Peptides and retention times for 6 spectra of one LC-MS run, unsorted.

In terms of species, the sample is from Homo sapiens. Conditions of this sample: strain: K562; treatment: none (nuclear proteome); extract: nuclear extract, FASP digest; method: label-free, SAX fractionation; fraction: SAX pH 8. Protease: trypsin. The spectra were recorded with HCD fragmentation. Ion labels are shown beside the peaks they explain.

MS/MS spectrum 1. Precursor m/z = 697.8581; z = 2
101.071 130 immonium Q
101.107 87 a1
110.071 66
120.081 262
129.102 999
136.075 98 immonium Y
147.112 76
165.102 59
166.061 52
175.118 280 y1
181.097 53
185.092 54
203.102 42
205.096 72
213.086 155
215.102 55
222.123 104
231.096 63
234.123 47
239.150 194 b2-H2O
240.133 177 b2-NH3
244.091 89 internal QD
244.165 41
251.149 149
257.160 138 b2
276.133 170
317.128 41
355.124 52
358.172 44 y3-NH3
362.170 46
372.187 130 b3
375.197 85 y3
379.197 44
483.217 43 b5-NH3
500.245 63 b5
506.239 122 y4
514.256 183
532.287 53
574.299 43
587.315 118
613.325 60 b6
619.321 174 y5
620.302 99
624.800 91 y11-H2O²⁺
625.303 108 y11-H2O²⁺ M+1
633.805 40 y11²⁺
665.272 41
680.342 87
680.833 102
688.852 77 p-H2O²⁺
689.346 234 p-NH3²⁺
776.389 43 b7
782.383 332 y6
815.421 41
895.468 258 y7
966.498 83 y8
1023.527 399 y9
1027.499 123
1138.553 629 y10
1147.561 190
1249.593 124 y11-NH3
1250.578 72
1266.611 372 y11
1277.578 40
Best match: KQDGALYLMAER 99%
Retention time: 93.3 min

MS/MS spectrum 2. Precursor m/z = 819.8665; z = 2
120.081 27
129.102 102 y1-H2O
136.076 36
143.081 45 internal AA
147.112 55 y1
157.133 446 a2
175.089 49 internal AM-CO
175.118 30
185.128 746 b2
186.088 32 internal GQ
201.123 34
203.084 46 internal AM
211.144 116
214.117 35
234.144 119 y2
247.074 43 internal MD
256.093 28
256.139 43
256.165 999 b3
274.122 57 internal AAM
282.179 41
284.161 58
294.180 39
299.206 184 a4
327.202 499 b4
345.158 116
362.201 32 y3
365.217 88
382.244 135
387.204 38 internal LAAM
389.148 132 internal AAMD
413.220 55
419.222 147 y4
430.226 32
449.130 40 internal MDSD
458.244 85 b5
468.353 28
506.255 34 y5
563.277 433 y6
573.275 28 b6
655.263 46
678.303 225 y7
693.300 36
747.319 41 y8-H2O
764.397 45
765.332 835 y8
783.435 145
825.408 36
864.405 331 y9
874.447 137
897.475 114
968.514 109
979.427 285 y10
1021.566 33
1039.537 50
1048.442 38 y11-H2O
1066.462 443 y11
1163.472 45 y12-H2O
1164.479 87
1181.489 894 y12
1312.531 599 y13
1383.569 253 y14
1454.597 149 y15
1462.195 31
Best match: ALAAMDSDVSDGSGQSK 99%
Retention time: 53.4 min

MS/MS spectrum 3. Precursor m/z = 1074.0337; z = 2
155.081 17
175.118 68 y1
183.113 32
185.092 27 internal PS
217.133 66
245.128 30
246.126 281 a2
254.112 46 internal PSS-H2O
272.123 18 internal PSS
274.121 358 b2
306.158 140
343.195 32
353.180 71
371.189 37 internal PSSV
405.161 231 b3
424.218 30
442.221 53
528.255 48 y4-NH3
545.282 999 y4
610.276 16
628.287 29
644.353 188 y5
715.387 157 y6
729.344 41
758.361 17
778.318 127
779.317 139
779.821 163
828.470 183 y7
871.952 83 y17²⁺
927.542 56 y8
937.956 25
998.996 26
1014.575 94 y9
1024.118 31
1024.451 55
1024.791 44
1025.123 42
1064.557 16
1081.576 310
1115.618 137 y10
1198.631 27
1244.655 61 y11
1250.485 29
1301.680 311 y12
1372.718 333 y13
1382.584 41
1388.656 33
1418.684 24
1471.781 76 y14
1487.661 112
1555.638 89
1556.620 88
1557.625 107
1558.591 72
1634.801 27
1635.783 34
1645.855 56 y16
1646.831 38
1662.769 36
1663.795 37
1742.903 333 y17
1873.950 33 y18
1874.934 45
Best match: C[+57.0215]LMPSSVAGETSVLAVPSWR 99%
Retention time: 231.8 min

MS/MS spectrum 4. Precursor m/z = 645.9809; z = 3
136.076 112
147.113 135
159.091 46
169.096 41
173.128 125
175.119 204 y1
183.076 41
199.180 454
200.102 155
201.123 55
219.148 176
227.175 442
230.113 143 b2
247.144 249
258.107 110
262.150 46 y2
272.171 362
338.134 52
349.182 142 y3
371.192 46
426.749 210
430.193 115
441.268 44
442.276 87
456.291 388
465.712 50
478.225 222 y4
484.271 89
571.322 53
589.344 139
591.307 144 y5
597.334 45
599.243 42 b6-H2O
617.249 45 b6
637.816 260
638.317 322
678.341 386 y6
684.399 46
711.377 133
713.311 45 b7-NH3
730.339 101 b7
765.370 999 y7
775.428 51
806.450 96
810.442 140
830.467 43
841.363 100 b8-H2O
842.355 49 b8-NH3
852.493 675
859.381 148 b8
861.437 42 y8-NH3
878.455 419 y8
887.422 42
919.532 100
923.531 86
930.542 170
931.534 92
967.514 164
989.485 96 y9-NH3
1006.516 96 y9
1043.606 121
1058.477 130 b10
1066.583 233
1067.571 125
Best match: TQGQDSLEAQLSSLESSR 99%
Retention time: 180.7 min

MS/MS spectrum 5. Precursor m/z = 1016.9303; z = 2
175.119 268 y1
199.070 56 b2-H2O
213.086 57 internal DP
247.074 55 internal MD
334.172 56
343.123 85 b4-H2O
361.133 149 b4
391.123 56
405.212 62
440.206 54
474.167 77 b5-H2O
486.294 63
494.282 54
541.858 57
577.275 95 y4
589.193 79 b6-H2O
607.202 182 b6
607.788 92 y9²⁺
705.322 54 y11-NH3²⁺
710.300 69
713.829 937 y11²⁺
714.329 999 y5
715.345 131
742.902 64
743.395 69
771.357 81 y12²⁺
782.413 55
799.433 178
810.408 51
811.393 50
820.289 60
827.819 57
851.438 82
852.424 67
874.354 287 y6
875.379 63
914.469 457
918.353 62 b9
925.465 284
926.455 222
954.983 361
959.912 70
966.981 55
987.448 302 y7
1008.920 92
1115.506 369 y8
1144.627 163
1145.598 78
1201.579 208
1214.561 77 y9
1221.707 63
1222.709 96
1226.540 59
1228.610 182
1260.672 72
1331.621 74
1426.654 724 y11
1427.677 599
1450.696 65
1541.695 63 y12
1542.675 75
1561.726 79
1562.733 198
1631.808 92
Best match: DTGSMDPDVQLC[+57.0215]HC[+57.0215]IER 99%
Retention time: 118.3 min

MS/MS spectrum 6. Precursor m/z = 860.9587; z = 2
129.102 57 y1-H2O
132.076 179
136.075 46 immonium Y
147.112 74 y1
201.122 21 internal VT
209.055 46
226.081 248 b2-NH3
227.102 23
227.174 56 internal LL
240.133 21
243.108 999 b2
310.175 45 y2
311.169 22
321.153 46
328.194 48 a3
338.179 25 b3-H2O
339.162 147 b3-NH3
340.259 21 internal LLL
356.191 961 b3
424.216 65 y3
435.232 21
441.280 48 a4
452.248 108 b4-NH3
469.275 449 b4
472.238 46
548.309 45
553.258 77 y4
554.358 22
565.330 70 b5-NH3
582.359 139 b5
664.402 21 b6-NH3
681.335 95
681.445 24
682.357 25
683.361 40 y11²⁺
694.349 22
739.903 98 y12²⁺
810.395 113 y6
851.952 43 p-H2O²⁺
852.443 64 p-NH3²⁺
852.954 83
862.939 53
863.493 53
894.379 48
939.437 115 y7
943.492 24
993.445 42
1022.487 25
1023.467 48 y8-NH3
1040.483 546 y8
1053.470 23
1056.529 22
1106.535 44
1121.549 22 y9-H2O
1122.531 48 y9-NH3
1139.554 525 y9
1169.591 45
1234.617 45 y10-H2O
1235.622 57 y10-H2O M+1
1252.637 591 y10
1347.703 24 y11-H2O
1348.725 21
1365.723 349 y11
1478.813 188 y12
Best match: NQLLLVTEEKENYK 99%
Retention time: 103.0 min